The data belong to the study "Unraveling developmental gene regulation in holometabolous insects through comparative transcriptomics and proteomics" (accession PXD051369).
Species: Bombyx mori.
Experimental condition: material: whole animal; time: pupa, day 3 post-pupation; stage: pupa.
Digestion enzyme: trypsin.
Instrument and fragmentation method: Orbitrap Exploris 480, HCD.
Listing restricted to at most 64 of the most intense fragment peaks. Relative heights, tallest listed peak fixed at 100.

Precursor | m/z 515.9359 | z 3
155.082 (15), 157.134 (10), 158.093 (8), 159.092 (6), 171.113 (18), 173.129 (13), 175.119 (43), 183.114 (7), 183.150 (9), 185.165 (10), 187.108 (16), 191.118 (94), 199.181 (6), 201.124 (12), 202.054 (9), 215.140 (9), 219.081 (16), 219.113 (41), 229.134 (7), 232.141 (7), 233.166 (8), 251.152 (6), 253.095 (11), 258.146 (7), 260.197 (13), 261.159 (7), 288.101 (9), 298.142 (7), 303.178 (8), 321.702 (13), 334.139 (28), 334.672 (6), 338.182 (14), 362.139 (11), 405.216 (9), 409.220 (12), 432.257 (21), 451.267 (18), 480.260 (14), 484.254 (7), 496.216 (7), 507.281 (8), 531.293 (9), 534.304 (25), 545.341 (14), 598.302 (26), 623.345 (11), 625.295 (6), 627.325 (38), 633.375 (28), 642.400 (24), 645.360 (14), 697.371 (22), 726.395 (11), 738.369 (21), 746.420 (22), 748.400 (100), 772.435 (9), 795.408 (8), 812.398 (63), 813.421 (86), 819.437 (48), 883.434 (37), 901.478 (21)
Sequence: M[+15.9949]DVEKDGLPLSGLR
How sure: 90%
Modifications: oxidation on M1; Chemical formula: C65H112N18O23S; Calculated monoisotopic mass: 1544.7868 Da; Precursor error: -0.6 ppm; Share of listed intensity explained: 11%; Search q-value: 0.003; Protein: Cdc2-related kinase (692764, O17508); Residues: 86-99; Species: Bombyx mori; Observed mass: 1544.786 Da
Fragment matches:
155.082 15 ?
157.134 10 ?
158.093 8 y1-NH3
159.092 6 ?
171.113 18 ?
173.129 13 ?
175.119 43 y1
183.114 7 ?
183.150 9 ?
185.165 10 ?
187.108 16 ?
191.118 94 ?
199.181 6 ?
201.124 12 ?
202.054 9 ?
215.140 9 ?
219.081 16 ?
219.113 41 ?
229.134 7 ?
232.141 7 ?
233.166 8 ?
251.152 6 ?
253.095 11 ?
258.146 7 ?
260.197 13 ?
261.159 7 ?
288.101 9 ?
298.142 7 b3-CH4SO
303.178 8 ?
321.702 13 y6++
334.139 28 ?
334.672 6 ?
338.182 14 ?
362.139 11 b3
405.216 9 ?
409.220 12 ?
432.257 21 y4
451.267 18 ?
480.260 14 ?
484.254 7 ?
496.216 7 ?
507.281 8 ?
531.293 9 ?
534.304 25 ?
545.341 14 y5
598.302 26 ?
623.345 11 ?
625.295 6 ?
627.325 38 ?
633.375 28 ?
642.400 24 y6
645.360 14 ?
697.371 22 ?
726.395 11 ?
738.369 21 ?
746.420 22 ?
748.400 100 ?
772.435 9 ?
795.408 8 ?
812.398 63 ?
813.421 86 ?
819.437 48 ?
883.434 37 ?
901.478 21 ?
Likely co-fragmented peptide: FADVM[+15.9949]IYR (2+, m/z 515.76): b2 = 219.113 | b3 = 334.139 | y2 = 338.182 | y3 = 451.267 | y4 = 598.302 | y5 = 697.371 | y6 = 812.398 | y7 = 883.434